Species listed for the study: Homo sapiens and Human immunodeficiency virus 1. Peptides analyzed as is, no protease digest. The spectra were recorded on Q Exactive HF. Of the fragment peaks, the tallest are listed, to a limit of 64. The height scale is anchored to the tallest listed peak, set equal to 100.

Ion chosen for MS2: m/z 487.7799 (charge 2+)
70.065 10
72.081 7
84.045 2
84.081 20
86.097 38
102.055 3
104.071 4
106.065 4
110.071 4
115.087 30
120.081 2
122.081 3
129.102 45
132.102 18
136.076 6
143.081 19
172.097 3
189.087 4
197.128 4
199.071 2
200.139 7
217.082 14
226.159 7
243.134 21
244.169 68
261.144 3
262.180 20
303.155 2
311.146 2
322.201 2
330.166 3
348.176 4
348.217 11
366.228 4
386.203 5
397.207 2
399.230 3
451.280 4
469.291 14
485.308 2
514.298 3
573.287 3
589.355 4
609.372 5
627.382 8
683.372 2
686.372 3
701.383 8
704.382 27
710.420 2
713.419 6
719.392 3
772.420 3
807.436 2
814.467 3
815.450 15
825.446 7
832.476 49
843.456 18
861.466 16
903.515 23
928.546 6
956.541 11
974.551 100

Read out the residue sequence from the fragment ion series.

The precursor ion at m/z 487.7799 carries charge 2+, so its neutral mass is 973.545 Da.

y series, C-terminal residue first, counted from water plus a proton (19.018):
y1 132.102: +113.084 = L/I
y2 261.144: +129.042 = E
y3 348.176: +87.032 = S
y5 589.355: +241.179 = a mass that would fit K + L/I
y6 704.382: +115.027 = D
y7 832.476: +128.094 = K
y8 903.515: +71.039 = A
Delta mass, final y ion to intact peptide (MH+): 71.04 = A

b ions read from the N-terminal end; the starting point is a proton (1.007):
b2 143.081: +142.074 = perhaps A + A
b4 386.203: +243.122 = a mass that would fit D + K, or R + S
b5 514.298: +128.095 = K
b6 627.382: +113.084 = L/I
b8 843.456: +216.074 = a mass that would fit C + L/I, or D + T, or E + S
The last b ion falls 113.09 short of MH+ minus water, which corresponds to L/I

AAKDKLSEL is the matched peptide, and its calculated mass is 973.544 Da. Note that the steps do not separate L from I.

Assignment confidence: 99%
Assigned peaks: [(974.551, "parent"), (832.476, "y7"), (86.097, "imm L/I"), (115.087, "a2"), (704.382, "y6"), (903.515, "y8"), (243.134, "y2-H2O"), (84.081, "imm K-NH3"), (143.081, "b2"), (132.102, "y1"), (843.456, "b8"), (815.450, "y7-NH3"), (217.082, "int(SE)"), (627.382, "b6"), (200.139, "int(AK)"), (825.446, "b8-H2O"), (609.372, "b6-H2O"), (386.203, "b4"), (589.355, "y5"), (189.087, "int(SE-CO)"), (348.176, "y3"), (514.298, "b5"), (686.372, "y6-H2O"), (261.144, "y2"), (814.467, "y7-H2O"), (102.055, "imm E"), (330.166, "y3-H2O"), (485.308, "int(KDKL)"), (199.071, "int(SE-H2O)"), (84.045, "imm E-H2O")]